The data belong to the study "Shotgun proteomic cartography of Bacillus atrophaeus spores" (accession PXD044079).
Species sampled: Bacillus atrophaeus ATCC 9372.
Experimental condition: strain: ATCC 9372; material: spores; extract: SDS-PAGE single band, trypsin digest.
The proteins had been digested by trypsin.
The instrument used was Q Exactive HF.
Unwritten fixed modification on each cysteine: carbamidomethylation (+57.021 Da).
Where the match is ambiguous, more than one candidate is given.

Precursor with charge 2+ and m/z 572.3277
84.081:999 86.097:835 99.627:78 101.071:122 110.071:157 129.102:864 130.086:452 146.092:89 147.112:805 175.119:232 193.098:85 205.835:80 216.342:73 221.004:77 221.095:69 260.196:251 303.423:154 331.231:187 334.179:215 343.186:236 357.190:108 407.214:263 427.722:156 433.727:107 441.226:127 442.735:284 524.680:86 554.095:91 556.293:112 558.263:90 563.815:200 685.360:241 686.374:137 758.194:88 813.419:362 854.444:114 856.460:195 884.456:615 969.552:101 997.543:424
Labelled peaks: y1 147.112 | y2 260.196 | y3 331.231 | b3 357.190 | b6 685.360 | b6^2+ 343.186 | b7 813.419 | b7^2+ 407.214 | b8 884.456 | b8^2+ 442.735 | b9 997.543 | y1-18 129.102 | y1-17 130.086 | b6-18^2+ 334.179 | b8-18^2+ 433.727 | a8 856.460 | p-17^2+ 563.815 | imm(K-17) 84.081 | imm(L/I) 86.097 | imm(Q) 101.071
Call: RAEQSLQALK [0.99]
PTMs: none | Precursor mass error: +0.1 ppm | Share of listed intensity explained: 78% | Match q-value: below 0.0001 | Organism: Bacillus atrophaeus